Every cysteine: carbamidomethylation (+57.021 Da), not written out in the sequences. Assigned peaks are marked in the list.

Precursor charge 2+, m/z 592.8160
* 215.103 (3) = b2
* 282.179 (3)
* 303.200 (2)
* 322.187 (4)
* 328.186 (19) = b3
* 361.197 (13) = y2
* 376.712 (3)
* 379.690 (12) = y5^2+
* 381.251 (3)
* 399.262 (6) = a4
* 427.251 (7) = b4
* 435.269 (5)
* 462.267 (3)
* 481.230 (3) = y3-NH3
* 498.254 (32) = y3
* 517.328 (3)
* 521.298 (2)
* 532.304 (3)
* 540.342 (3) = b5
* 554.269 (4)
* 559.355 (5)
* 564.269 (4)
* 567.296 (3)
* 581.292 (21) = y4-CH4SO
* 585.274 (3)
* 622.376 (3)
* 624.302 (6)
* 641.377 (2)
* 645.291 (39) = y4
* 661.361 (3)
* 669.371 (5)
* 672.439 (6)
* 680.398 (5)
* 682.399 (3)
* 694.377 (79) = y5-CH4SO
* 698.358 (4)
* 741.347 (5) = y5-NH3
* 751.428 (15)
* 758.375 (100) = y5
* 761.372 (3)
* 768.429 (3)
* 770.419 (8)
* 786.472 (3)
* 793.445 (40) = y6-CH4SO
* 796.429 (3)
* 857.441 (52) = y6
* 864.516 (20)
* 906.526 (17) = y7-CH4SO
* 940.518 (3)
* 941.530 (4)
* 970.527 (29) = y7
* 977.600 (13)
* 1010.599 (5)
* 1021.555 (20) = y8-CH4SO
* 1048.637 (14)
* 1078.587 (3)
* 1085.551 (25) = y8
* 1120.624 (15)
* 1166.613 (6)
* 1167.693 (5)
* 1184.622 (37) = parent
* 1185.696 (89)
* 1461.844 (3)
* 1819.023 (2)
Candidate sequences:
1. VDLVLM[Oxidation]HWR - confident, 99%
Mods: oxidation on M6
Elemental formula: C54H85N15O13S
Monoisotopic mass: 1183.6172 Da
Matched intensity: 65%
Bonds covered: 7 of 8
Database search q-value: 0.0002
Protein's organism: Mus musculus
Stretches of unproven order: W8-R9

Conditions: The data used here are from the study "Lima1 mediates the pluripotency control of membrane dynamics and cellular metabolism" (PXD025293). This sample is of Mus musculus origin. Conditions of this sample: treatment: proximity-dependent biotinylation of Lima1 interactors; extract: anti-biotin antibody enrichment of biotinylated peptides. The digesting enzyme was trypsin. Instrument for these spectra: timsTOF Pro. The software merged each recognised isotope cluster into one peak at charge 1.